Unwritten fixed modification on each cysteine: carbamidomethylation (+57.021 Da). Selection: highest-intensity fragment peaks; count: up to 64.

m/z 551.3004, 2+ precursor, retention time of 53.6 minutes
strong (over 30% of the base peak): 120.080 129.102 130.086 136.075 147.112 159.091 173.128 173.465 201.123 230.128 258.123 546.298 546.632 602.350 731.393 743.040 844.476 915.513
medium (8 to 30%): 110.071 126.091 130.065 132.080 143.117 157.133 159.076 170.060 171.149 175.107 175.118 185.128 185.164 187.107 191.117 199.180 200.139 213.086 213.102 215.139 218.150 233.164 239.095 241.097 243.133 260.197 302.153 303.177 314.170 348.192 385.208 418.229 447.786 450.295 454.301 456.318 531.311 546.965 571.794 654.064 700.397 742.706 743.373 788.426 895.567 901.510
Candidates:
- WALEALAEAK	99%
Formula: C51H80N12O15 | Matched intensity: 39% | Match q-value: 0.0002 | Stretches of unproven order: A7-E8
Assigned peaks: 129.102 = y1-18 | 130.086 = y1-17 | 147.112 = y1 | 159.091 = imm W | 200.139 = y2-18 | 201.123 = y2-17 | 218.150 = y2 | 230.128 = a2 | 258.123 = b2 | 314.170 = internal-ALE | 385.208 = internal-ALEA | 418.229 = y4 | 531.311 = y5 | 602.350 = y6 | 731.393 = y7 | 844.476 = y8 | 915.513 = y9

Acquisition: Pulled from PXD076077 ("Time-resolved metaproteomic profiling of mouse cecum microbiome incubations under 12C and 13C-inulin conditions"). Enzymatic digestion was performed using trypsin. Spectra were acquired by HCD fragmentation; the instrument was Orbitrap Fusion.